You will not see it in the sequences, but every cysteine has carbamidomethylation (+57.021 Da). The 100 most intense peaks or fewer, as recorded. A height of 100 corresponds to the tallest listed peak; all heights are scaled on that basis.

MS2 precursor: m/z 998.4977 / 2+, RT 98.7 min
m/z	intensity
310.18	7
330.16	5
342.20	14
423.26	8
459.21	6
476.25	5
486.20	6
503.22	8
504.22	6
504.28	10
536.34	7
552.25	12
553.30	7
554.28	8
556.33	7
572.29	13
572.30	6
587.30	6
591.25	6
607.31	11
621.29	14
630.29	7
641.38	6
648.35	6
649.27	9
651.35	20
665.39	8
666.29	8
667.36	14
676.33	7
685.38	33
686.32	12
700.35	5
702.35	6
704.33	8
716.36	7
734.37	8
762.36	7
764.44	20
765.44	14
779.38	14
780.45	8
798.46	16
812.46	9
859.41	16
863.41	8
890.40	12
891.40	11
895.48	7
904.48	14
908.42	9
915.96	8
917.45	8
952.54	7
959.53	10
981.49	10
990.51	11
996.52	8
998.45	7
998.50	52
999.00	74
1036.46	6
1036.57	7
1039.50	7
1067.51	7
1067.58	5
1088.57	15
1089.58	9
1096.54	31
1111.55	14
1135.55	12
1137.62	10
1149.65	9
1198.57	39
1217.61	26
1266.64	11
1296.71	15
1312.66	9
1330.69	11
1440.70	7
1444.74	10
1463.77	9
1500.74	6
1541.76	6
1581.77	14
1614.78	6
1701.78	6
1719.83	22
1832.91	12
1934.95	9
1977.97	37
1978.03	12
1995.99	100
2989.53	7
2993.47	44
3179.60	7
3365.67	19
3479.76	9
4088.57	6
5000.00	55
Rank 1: YLSGMNLEEFFEIIYK
Assignment confidence: high, 99%
Other contenders: none
Calculated monoisotopic mass: 1994.9700 Da
Precursor mass error: +5.5 ppm
Matched intensity: 25%
Cleavages seen: 12 of 15
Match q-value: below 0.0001
Measured neutral mass: 1994.981 Da
Explained peaks: prec 1995.99; y9 1217.61; y14 1719.83; y8 1088.57; b7 779.38; y15 1832.91; b5 552.25; b8-H2O 890.40; y10 1330.69; b8-H2O iso1 891.40; y7 959.53; y11 1444.74; y6 812.46; y8 iso1 1089.58; b6-NH3 649.27; b8 908.42; y3 423.26; b6 666.29; y5 665.39; y2 310.18; y4 536.34; y5-NH3 648.35; y13-H2O 1614.78
Another precursor seems to contribute: LLDITELGETM[Oxidation]IFLSER (2+), giving b3 342.20; y4 504.28; b5 556.33; b6 685.38; b7 798.46; y10 1198.57; y12 1440.70; y13 1541.76

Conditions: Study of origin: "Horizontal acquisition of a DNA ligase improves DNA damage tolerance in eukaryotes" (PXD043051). Sample organism: Adineta vaga. Sample details: material: whole animal soluble protein extract. The digestion used trypsin. The mass spectrometer used for acquisition was timsTOF Pro.